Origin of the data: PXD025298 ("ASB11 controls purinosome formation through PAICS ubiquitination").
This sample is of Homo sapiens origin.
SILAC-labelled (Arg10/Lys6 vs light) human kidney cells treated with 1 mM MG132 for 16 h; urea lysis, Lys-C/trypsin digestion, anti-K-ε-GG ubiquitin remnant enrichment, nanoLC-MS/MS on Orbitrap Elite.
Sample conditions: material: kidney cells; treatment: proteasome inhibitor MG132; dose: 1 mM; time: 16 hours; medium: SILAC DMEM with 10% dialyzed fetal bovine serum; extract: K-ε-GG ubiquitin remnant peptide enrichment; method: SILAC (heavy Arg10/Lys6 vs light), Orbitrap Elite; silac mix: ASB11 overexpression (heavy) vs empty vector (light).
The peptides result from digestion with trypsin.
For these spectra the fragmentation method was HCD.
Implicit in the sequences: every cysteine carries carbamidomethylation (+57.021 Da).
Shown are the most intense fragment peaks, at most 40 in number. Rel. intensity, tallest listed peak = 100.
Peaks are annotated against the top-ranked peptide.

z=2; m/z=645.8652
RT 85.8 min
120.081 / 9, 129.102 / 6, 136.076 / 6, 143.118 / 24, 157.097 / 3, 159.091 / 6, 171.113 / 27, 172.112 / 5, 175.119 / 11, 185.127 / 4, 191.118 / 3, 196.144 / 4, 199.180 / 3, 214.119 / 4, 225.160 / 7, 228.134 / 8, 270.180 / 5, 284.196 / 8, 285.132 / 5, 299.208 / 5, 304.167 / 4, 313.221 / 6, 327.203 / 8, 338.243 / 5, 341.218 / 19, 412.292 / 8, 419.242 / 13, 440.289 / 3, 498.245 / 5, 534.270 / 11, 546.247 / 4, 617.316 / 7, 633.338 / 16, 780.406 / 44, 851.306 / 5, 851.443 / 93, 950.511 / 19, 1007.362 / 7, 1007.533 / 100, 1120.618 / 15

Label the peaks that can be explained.
175.12 -> y1 +R | 419.24 -> y3 +ML | 534.27 -> y4 +D | 633.34 -> y5 +V | 780.41 -> y6 +F | 851.44 -> y7 +A | 950.51 -> y8 +V | 1007.53 -> y9 +G | 1120.62 -> y10 +I | 171.11 -> b2 +GL | 284.20 -> b3 +I | 341.22 -> b4 +G | 440.29 -> b5 +V | 143.12 -> a2 | 313.22 -> a4 | 412.29 -> a5 | 129.10 -> GV-CO internal | 157.10 -> GV internal | 228.13 -> GVA internal | 270.18 -> IGV internal | 120.08 -> Imm-F

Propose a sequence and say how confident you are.
GLIGVAFVDMLR
Conf.: 0.99

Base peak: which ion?
The peak at m/z 1007.533 belongs to y9, i.e. the last 9 residues (GVAFVDMLR), charge 1+.

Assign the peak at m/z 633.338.
Peak at m/z 633.338, assigned y5: the last 5 residues (VDMLR), charge 1+.